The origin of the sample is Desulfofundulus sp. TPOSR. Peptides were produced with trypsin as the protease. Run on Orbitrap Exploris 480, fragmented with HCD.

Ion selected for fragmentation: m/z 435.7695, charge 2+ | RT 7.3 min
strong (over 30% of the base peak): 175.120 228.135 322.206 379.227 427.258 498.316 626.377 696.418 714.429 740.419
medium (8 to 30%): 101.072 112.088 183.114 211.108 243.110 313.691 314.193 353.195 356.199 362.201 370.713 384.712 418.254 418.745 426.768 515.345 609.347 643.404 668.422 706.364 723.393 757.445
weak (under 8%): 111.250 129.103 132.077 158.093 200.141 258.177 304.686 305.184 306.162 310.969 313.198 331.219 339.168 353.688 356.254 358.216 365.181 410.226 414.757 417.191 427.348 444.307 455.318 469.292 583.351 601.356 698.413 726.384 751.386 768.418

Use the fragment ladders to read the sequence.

Neutral precursor mass: 869.524 Da, from m/z 435.7695 at charge 2+.

Series: y; read from: C-terminus; start: water plus a proton (19.018):
y1 175.120: +156.102 = R
y2 331.219: +156.099 = R
y3 444.307: +113.088 = L/I
y4 515.345: +71.038 = A
y5 643.404: +128.059 = Q
y6 757.445: +114.041 = N
MH+ exceeds the last y ion by 113.09, corresponding to L/I

From the N-terminus, the b series, with one proton (1.007) as its origin:
b2 228.135: +227.128 = a gap that could be A + R, or L/I + N, or Q + V
b3 356.199: +128.064 = Q
b 696.418: +340.219 = unidentified residues
Final b -> MH+ less water: 156.10 = R

Peptide match LNQAIRR; calc. mass 869.520 Da. Note that the steps do not separate L from I.

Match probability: 99%
Assignments:
| m/z | ion |
|---|---|
| 101.072 | imm Q |
| 112.088 | imm R-NH3 |
| 158.093 | y(1)-NH3 |
| 175.120 | y(1) |
| 200.141 | a(2) |
| 211.108 | b(2)-NH3 |
| 228.135 | b(2) |
| 243.110 | int(NQ) |
| 258.177 | y(4) 2+ |
| 313.691 | y(5)-NH3 2+ |
| 314.193 | y(2)-NH3 |
| 322.206 | y(5) 2+ |
| 331.219 | y(2) |
| 339.168 | b(3)-NH3 |
| 356.199 | b(3) |
| 370.713 | y(6)-NH3 2+ |
| 379.227 | y(6) 2+ |
| 426.768 | p-H2O 2+ |
| 427.258 | p-NH3 2+ |
| 444.307 | y(3) |
| 469.292 | int(QAIR) |
| 498.316 | y(4)-NH3 |
| 515.345 | y(4) |
| 626.377 | y(5)-NH3 |
| 643.404 | y(5) |
| 668.422 | a(6) |
| 696.418 | b(6) |
| 740.419 | y(6)-NH3 |
| 757.445 | y(6) |